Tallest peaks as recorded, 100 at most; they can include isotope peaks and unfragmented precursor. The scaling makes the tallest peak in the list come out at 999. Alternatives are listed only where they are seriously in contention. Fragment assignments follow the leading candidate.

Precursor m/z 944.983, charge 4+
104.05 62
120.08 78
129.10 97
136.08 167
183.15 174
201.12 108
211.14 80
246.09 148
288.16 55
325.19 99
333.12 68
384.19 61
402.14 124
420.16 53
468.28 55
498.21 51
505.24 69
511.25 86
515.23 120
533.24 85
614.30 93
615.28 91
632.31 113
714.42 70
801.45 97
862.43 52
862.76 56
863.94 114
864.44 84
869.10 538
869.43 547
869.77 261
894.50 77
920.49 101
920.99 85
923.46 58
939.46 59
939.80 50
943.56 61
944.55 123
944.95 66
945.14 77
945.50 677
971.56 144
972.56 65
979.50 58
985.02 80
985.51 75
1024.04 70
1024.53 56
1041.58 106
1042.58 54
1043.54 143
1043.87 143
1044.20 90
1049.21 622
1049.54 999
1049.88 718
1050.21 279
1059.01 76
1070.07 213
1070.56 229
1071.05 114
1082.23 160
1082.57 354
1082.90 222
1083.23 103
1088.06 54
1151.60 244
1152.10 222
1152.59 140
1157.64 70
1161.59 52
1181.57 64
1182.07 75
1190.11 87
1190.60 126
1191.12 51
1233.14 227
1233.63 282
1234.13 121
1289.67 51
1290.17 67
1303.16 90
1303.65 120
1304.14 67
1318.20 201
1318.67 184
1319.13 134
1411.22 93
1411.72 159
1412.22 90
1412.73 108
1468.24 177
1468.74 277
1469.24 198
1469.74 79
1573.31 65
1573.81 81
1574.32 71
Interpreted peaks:
y8: 894.50
y9: 1041.58
y16 2+: 863.94
y17 2+: 920.49
y18 2+: 985.02
y20 2+: 1070.07
y21 2+: 1151.60
y22 2+: 1233.14
y23 2+: 1289.67
y24 2+: 1318.20
y26 2+: 1411.22
y27 2+: 1468.24
y29 2+: 1573.31
y29 3+: 1049.21
y30 3+: 1082.23
b2: 246.09
b3: 333.12
b4: 420.16
b5: 533.24
b6: 632.31
y1-H2O: 129.10
b4-H2O: 402.14
b5-H2O: 515.23
b6-H2O: 614.30
b6-NH3: 615.28
b9-NH3: 939.46
b12-H2O: 1181.57
a5: 505.24
internal PI-CO: 183.15
internal SI: 201.12
internal PI: 211.14
internal SSI: 288.16
internal PIN: 325.19
internal PINGE: 511.25
imm(M): 104.05
imm(F): 120.08
imm(Y): 136.08
y16 2+ iso1: 864.44
y17 2+ iso1: 920.99
y9 iso1: 1042.58
y29 3+ iso1: 1049.54
y29 3+ iso2: 1049.88
y29 3+ iso3: 1050.21
y20 2+ iso1: 1070.56
y30 3+ iso1: 1082.57
y30 3+ iso2: 1082.90
y30 3+ iso3: 1083.23
y21 2+ iso1: 1152.10
y21 2+ iso2: 1152.59
y23 2+ iso1: 1290.17
y26 2+ iso1: 1411.72
y26 2+ iso2: 1412.22
y26 2+ iso3: 1412.73
y27 2+ iso1: 1468.74
y27 2+ iso2: 1469.24
y27 2+ iso3: 1469.74
y29 2+ iso1: 1573.81
y29 2+ iso2: 1574.32
Peptide call: MNSSIVPINGEGLYYGLEIGEKGGWAFGQSAYIKK
Assignment confidence: confident
Modifications: none; Elemental formula: C173H262N42O51S; Calculated mass: 3775.8920 Da; Explained intensity: 63%; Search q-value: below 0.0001; From protein: RagB/SusD domain-containing protein (Celly_2490, F0RI26); Location: 346-380; Neutral mass: 3775.903 Da

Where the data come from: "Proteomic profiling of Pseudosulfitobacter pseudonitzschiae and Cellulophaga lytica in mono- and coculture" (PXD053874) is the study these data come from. The study covers Cellulophaga lytica and Pseudosulfitobacter pseudonitzschiae. The enzyme used for digestion was trypsin. Spectra were recorded on Orbitrap Exploris 480 using HCD fragmentation.